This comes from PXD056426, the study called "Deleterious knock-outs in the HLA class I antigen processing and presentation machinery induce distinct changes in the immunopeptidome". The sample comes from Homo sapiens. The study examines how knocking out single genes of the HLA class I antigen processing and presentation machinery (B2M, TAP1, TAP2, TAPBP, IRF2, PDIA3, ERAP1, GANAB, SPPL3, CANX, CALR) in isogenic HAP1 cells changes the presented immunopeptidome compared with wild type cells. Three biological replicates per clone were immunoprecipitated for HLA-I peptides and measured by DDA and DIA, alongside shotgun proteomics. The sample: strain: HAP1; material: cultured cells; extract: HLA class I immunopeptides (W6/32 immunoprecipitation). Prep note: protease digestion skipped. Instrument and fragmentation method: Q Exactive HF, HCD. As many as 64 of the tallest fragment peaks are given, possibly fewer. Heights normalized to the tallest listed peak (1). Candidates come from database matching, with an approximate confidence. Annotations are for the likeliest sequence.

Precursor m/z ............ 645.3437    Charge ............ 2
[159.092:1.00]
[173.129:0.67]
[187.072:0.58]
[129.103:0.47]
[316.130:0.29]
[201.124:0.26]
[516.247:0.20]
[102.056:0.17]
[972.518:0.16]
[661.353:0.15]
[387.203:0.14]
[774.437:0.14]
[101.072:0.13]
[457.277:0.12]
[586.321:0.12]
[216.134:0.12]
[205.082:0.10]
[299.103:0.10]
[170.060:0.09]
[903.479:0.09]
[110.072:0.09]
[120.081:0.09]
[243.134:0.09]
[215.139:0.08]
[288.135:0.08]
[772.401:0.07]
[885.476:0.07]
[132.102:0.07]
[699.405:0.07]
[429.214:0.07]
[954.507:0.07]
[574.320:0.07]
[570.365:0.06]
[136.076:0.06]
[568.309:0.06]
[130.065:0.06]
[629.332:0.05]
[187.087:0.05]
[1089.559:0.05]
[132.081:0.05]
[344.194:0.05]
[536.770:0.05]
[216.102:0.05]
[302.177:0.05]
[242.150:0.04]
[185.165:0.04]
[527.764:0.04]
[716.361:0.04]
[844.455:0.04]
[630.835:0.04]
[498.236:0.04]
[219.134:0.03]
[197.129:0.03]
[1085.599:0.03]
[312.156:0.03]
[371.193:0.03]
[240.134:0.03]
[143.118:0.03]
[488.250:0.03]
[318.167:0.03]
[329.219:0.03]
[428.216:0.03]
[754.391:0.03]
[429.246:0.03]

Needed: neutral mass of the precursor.
It comes to 1288.673 Da, via (m/z − 1.00728) × 2.

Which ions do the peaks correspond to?
101.072	Q immonium
102.056	E immonium
159.092	W immonium
173.129	a2
187.072	y2-H2O
201.124	b2
205.082	y2
215.139	int(EI-CO)
216.134	int(SK)
242.150	int(QI)
243.134	int(EI)
288.135	int(WE-CO)
316.130	int(WE)
318.167	y3
329.219	int(ISK)
344.194	int(SKQ)
371.193	int(QIE)
387.203	b3
428.216	y4-H2O
429.214	int(LWE)
457.277	int(ISKQ)
488.250	a4
498.236	b4-H2O
516.247	b4
536.770	y9-NH3 2+
574.320	y5
629.332	b5
661.353	y6
716.361	b6
774.437	y7
844.455	b7
885.476	y8-H2O
903.479	y8
954.507	b8-H2O
972.518	b8
1085.599	b9
1089.559	y9

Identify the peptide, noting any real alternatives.
SLWEISKQIEG
Estimated confidence: 99%

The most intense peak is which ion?
Peak m/z 159.092 -> W immonium: the immonium ion of tryptophan.